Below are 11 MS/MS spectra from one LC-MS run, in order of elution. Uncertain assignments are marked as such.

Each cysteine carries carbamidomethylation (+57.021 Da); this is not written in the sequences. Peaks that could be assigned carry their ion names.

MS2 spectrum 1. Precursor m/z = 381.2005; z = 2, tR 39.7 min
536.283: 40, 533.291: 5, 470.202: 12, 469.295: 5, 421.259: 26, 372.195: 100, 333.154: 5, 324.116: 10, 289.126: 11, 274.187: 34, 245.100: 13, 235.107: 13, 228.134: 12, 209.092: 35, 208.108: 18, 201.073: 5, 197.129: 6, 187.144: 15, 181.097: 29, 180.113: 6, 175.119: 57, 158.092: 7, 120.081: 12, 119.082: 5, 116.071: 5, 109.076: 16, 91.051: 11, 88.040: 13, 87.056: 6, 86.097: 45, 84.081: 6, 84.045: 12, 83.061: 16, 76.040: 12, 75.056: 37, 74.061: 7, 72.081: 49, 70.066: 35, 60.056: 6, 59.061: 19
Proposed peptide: not identified

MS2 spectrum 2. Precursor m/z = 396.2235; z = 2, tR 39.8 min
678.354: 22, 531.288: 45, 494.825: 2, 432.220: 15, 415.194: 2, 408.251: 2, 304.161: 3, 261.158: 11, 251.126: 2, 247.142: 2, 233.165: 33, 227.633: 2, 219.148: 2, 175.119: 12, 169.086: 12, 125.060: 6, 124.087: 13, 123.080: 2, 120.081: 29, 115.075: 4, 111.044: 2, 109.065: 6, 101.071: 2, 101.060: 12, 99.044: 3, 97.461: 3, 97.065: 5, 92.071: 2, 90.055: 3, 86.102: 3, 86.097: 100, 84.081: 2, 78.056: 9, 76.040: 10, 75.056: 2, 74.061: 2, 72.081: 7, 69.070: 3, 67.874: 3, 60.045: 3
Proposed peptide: none found

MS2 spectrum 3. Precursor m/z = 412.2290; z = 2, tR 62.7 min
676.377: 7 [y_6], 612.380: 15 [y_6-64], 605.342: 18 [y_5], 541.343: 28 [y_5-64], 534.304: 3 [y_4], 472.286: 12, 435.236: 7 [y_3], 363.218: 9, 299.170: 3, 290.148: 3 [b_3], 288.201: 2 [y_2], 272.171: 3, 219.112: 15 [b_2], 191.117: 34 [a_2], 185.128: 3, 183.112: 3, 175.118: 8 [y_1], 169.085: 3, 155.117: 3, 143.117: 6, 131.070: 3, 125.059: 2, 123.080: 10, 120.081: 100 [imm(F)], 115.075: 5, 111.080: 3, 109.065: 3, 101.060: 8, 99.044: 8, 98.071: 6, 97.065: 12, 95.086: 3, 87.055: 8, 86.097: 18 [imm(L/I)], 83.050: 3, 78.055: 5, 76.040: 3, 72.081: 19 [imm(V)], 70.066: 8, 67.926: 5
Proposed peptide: FAAVM[+15.9949]LR - 95%
Theoretical neutral mass: 822.4422 Da
Residues whose order the peaks leave open: none

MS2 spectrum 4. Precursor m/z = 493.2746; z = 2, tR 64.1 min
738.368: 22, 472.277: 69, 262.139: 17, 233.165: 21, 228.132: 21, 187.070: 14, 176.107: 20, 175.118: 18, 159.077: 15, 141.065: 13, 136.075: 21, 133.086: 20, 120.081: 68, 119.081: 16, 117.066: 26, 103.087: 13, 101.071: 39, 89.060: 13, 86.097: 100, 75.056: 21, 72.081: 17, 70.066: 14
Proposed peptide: none found

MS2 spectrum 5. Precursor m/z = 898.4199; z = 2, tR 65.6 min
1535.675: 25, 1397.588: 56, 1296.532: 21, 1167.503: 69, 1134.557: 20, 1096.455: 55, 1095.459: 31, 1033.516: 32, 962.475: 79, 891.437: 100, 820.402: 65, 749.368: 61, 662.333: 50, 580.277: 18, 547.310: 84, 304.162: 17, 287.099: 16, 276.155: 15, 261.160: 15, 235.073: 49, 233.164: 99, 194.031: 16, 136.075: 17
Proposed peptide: unknown

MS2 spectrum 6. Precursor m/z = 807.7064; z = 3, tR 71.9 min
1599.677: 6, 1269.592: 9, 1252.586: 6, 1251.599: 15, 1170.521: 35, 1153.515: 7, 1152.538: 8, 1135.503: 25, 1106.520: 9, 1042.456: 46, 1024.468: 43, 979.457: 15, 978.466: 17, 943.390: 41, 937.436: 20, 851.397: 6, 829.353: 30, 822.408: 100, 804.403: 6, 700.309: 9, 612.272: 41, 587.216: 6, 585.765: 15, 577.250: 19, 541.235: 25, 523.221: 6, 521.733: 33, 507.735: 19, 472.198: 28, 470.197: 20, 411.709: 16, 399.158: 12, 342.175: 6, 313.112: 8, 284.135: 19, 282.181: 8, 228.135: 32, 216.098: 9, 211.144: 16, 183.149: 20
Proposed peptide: none found

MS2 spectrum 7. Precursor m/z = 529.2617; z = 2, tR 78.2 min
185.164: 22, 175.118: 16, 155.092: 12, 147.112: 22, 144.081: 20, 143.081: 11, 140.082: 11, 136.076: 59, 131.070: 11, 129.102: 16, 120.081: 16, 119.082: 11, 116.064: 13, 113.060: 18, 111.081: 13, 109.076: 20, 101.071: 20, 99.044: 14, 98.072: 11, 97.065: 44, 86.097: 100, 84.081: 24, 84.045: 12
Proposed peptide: unknown

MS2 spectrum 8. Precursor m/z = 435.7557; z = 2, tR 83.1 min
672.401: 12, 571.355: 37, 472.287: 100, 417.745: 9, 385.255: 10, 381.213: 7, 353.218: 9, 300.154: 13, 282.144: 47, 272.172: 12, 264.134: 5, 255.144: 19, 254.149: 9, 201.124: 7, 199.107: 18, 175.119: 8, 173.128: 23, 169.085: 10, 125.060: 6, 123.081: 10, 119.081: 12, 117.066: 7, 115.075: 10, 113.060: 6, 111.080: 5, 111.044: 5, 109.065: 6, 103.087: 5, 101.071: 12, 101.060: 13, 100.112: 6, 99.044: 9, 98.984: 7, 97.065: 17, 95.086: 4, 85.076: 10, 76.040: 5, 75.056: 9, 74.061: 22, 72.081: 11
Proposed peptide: no reliable match

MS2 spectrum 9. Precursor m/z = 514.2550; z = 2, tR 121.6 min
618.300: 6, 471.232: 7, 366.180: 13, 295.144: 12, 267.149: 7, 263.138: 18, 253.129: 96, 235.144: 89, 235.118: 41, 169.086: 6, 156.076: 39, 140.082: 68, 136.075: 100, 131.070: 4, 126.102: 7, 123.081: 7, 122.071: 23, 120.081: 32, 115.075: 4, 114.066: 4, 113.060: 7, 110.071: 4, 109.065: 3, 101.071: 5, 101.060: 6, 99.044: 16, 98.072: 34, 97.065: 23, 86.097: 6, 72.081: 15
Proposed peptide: no reliable match

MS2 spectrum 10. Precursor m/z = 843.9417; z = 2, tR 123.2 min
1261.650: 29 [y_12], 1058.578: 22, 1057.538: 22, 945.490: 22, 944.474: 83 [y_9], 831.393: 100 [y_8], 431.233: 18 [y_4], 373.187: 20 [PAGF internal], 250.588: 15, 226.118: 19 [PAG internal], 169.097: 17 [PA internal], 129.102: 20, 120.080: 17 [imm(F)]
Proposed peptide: GLSPAGFLLGVDEAGQR - 90%
Theoretical neutral mass: 1685.8737 Da
Residues whose order the peaks leave open: G1-A5, G6-L8, G10-E13, A14-R17

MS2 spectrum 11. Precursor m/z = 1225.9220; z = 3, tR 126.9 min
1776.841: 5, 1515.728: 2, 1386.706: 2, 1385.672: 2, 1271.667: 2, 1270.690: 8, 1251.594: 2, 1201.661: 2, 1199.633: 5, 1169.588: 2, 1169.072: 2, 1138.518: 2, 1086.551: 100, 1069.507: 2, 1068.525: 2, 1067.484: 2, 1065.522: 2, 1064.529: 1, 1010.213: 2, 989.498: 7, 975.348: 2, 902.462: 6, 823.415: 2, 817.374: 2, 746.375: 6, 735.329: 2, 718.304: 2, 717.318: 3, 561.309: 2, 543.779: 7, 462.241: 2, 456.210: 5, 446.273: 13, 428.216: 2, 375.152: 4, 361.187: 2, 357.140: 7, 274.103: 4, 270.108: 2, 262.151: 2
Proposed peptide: no confident match
Seems to contain ions of: SGETVNFVNNAGFPHNIVFDEDAIPSGVNADAISR/3 at m/z 1225.25, with 262.151 y_2 | 274.103 b_3 | 375.152 b_4 | 446.273 y_4 | 735.329 b_7 | 746.375 y_7 | 989.498 y_10 | 1086.551 y_11 | 1199.633 y_12 | 1776.841 y_17

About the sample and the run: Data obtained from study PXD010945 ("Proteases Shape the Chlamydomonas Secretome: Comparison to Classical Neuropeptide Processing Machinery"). Organism(s): Chlamydomonas reinhardtii. Cleaved with trypsin. The experiment used Orbitrap Fusion as its mass spectrometer.